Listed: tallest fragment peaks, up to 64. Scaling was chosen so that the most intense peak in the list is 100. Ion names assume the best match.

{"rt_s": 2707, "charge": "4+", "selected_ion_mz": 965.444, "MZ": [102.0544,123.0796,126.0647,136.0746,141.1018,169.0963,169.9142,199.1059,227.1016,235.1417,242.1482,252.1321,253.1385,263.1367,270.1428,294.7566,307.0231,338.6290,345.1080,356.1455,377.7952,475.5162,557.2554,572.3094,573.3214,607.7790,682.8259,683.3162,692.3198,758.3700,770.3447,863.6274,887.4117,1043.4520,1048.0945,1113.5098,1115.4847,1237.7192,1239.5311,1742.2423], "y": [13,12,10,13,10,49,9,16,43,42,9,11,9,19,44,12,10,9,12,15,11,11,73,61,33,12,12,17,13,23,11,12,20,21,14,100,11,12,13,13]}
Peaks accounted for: 102.0544 = imm. E | 136.0746 = imm. Y | 141.1018 = internal-PA-CO | 169.0963 = internal-PA | 199.1059 = internal-TP | 227.1016 = internal-EP | 235.1417 = a2 | 252.1321 = internal-PAT-H2O | 263.1367 = b2 | 270.1428 = internal-PAT | 557.2554 = y10^2+ | 572.3094 = y5 | 607.7790 = y11^2+ | 683.3162 = y13-NH3^2+ | 758.3700 = y7 | 887.4117 = y8 | 1113.5098 = y10
Ranked matches:
  YVEPPEM[+15.9949]IGPMRPEQFSDEVEPATPEEGEPATQR (0.30)
  YVEPPEMIGPM[+15.9949]RPEQFSDEVEPATPEEGEPATQR (0.30)
Precursor neutral mass: 3857.747 Da

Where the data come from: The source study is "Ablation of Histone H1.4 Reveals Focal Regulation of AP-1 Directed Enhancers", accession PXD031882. The specimen is from Homo sapiens. Conditions of this sample: material: cells; extract: acid-soluble proteins (perchloric acid); strain: UL3 (osteosarcoma); genotype: wild type (parental). Digestion of the proteins employed trypsin. The fragmentation method was HCD, and the measurements were made on Q Exactive.